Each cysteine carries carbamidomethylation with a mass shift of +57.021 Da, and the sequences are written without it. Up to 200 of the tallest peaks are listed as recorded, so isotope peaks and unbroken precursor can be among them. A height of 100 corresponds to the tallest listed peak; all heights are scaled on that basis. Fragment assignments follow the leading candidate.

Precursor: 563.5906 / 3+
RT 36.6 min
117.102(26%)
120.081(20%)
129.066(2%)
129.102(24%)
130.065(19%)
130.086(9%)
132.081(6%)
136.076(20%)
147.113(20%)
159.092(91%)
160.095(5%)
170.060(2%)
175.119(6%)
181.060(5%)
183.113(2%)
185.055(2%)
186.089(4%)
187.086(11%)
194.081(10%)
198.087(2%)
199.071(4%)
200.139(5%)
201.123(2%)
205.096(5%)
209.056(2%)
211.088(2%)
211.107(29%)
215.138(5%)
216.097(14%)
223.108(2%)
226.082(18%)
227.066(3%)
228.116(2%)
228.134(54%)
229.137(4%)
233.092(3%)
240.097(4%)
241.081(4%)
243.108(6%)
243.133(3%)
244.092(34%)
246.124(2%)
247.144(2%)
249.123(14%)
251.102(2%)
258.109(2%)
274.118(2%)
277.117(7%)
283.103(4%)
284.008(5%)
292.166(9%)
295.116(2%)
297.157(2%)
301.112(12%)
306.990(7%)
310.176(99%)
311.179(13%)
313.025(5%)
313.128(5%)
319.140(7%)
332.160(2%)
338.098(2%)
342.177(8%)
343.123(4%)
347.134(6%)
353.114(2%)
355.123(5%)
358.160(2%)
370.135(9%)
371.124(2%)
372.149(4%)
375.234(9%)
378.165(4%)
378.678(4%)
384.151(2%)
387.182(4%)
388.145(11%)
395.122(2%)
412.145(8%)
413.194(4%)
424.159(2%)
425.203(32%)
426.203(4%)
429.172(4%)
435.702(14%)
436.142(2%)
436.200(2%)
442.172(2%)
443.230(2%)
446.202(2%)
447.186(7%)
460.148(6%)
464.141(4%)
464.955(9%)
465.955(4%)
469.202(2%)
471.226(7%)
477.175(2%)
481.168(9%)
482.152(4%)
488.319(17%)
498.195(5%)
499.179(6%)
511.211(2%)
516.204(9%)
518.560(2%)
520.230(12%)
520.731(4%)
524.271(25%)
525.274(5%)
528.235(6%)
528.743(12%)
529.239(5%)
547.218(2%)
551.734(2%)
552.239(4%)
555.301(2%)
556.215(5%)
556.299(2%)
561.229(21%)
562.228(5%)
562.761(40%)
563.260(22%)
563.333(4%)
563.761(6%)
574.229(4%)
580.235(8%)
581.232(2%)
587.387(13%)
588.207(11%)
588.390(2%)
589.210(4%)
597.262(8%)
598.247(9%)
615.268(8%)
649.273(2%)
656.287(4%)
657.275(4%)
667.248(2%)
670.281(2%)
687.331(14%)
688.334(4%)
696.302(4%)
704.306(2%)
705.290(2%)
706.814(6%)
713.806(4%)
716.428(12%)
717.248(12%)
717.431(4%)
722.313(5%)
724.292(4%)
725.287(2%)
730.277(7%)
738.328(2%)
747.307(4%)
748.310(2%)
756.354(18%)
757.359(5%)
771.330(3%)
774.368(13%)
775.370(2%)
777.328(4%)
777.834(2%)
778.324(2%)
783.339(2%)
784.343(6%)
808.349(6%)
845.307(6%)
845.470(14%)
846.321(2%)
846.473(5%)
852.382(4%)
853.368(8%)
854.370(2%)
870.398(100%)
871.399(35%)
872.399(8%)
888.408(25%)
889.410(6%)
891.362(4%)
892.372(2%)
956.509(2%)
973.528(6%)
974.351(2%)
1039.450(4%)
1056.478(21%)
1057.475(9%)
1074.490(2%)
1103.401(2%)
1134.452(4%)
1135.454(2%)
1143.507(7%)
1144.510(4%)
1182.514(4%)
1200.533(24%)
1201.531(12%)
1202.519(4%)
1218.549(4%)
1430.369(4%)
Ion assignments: 129.102 = y1-H2O; 130.086 = y1-NH3; 136.076 = imm(Y); 147.113 = y1; 159.092 = imm(W); 160.095 = imm(W) M+1; 200.139 = a2; 211.107 = b2-NH3; 216.097 = internal NE-CO; 223.108 = internal SY-CO; 226.082 = internal NE-H2O; 228.134 = b2; 229.137 = b2 M+1; 233.092 = internal SY-H2O; 243.108 = internal QN; 244.092 = internal NE; 246.124 = internal SW-CO; 251.102 = internal SY; 274.118 = internal SW; 283.103 = internal NEG-H2O; 292.166 = y2-H2O; 301.112 = internal NEG; 310.176 = y2; 311.179 = y2 M+1; 342.177 = b3; 372.149 = internal QNE; 378.165 = internal YVD; 378.678 = y6-H2O(2+); 388.145 = internal NEGS; 425.203 = y3; 426.203 = y3 M+1; 429.172 = internal QNEG; 435.702 = y7-H2O(2+); 436.200 = y7-H2O(2+) M+1; 511.211 = b5-NH3; 524.271 = y4; 525.274 = y4 M+1; 528.235 = b5; 528.743 = y8-H2O(2+); 597.262 = b6-H2O; 598.247 = b6-NH3; 615.268 = b6; 687.331 = y5; 688.334 = y5 M+1; 722.313 = y12-H2O(2+); 756.354 = y6-H2O; 757.359 = y6-H2O M+1; 774.368 = y6; 775.370 = y6 M+1; 783.339 = b7-H2O; 870.398 = y7-H2O; 871.399 = y7-H2O M+1; 872.399 = y7-H2O M+2; 888.408 = y7; 889.410 = y7 M+1; 1056.478 = y8-H2O; 1057.475 = y8-H2O M+1; 1074.490 = y8; 1143.507 = y9-H2O; 1144.510 = y9-H2O M+1; 1200.533 = y10-H2O; 1201.531 = y10-H2O M+1; 1218.549 = y10
Plausible peptides: {"VQNEGSWNSYVDYK": "99%"}
PTMs: none
Elemental formula: C75H105N19O26
Theoretical neutral mass: 1687.7478 Da
Precursor error: +1.3 ppm
Share of listed intensity explained: 57%
Source protein: Sorting nexin-11 (SNX11, Q9Y5W9)
Residues: 26-39
Species: Homo sapiens
Neutral mass: 1687.750 Da
Residues whose order the peaks leave open: V1-Q2

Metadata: Species: Homo sapiens. Digestion: trypsin. Precursor fragmentation: HCD.